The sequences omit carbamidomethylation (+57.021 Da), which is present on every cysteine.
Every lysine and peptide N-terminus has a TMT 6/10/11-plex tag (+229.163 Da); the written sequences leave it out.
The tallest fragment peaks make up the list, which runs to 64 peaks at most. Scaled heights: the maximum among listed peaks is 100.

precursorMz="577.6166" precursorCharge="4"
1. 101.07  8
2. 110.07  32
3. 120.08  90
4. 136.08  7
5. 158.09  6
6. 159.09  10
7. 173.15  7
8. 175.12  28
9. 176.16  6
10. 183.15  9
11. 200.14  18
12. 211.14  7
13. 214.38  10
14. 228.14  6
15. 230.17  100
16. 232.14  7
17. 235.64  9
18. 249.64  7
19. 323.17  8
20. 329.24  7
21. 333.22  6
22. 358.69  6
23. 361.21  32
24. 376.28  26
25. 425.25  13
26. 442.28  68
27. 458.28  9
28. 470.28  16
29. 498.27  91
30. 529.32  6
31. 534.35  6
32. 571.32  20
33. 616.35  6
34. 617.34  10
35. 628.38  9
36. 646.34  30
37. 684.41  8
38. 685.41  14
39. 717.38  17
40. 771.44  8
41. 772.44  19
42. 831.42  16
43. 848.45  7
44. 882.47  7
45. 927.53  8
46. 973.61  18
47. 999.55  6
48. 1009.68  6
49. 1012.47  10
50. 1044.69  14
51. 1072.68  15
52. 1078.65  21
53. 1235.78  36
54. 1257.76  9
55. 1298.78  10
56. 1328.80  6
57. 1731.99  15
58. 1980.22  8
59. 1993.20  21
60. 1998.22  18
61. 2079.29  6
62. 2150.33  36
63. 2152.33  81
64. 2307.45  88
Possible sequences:
  VEASKVPEYIKK, 90%
Mods: only the fixed ones; Formula: C96[13C]16H187N19[15N]4O27; Share of listed intensity explained: 28%; Source protein: PHD finger protein 10 (PHF10, Q8WUB8); Protein positions: 191-202; Taxon: Homo sapiens; Observed mass: 2306.437 Da
Ions assigned:
  376.28 y1+
  1009.68 y4+
  1235.78 y6+
  329.24 b1+
  458.28 b2+
  529.32 b3+
  616.35 b4+
  973.61 b5+
  1072.68 b6+
  1298.78 b8+
  1044.69 a6+
  2307.45 p+
  136.08 Imm-Y
  230.17 cleaved tag

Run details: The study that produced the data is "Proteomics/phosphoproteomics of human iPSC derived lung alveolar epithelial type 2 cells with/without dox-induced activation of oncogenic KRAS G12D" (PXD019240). Sample organism: Homo sapiens. Sample details: strain: iPSC line with NKX2-1 GFP and SFTPC tdTomato reporters; material: iPSC-derived alveolar epithelial type 2 cells; genotype: doxycycline-inducible KRAS G12D in AAVS1; extract: whole proteome; tmt mix: doxycycline vs vehicle. Protease for the digest: trypsin. Acquisition was done on Q Exactive HF-X. The peak lists were processed by MaxQuant, which moves fragments of known charge to their 1+ m/z.